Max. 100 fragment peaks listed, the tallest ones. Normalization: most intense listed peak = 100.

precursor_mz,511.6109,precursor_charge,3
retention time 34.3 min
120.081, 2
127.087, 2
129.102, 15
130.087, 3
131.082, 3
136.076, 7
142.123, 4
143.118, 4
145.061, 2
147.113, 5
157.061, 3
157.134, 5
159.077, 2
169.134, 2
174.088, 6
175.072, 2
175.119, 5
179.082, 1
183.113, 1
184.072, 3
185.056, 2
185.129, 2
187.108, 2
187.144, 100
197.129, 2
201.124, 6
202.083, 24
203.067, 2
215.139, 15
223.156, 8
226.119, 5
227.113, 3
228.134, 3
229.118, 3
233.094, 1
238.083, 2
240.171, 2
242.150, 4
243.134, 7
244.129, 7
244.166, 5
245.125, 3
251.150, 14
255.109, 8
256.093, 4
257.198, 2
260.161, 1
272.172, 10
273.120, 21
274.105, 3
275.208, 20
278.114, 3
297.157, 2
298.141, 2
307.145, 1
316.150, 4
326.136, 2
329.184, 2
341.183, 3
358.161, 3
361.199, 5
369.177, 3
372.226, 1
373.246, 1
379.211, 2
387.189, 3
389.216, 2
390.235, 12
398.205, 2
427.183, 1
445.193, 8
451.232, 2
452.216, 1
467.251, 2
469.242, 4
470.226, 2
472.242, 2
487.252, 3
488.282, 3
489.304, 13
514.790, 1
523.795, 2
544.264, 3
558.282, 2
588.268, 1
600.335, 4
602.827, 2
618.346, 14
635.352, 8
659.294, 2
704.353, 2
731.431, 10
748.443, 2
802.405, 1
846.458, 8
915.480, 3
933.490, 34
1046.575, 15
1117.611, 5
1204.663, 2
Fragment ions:
y1-H2O	129.102
y1-NH3	130.087
int. SA-CO	131.082
y1	147.113
int. AI-CO	157.134
int. SA	159.077
int. NS-CO	174.088
int. SD-CO	175.072
int. IS-H2O	183.113
int. NS-H2O	184.072
int. SD-H2O	185.056
int. AI	185.129
y3-NH3 2+	187.108
a2	187.144
b2-H2O	197.129
int. IS	201.124
int. NS	202.083
int. SD	203.067
b2	215.139
int. LN	228.134
int. DI	229.118
int. IE	243.134
int. DK	244.129
int. NSA-H2O	255.109
y2-H2O	257.198
int. NSA	273.120
y2	275.208
int. ISD-H2O	298.141
int. ISD	316.150
b3	329.184
int. DIE	358.161
y3-H2O	372.226
int. AISD	387.189
y3	390.235
b4-H2O	398.205
int. SDIE	445.193
y8 2+	467.251
b5-H2O	469.242
b5-NH3	470.226
int. EVDK	472.242
b5	487.252
y4	489.304
y9-H2O 2+	514.790
y9 2+	523.795
b6	600.335
y11 2+	602.827
y5	618.346
y6	731.431
y7	846.458
b9	915.480
y8	933.490
y9	1046.575
y10	1117.611
Leading candidate: TLNSAISDIEVDKK
Probability: 0.99
PTMs: none | Elemental formula: C65H113N17O25 | Theoretical neutral mass: 1531.8094 Da | Precursor mass error: +1.0 ppm | Explained intensity: 74% | Bonds covered: 12 of 13 | Source protein: Valine--tRNA ligase (VARS1, P26640) | Location: 480-493 | Taxon: Homo sapiens | Measured neutral mass: 1531.811 Da

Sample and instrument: Origin (species): Homo sapiens. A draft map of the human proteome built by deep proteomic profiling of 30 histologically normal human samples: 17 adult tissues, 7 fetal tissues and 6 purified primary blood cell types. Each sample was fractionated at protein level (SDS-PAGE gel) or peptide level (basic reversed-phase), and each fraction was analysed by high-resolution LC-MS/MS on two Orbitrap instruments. Sample details: clinical group: histologically normal; time: adult; material: monocytes; extract: basic reversed-phase peptide fractionation; method: basic reversed-phase fractionation, LTQ Orbitrap Elite; fraction: 19. The fragmentation method was HCD.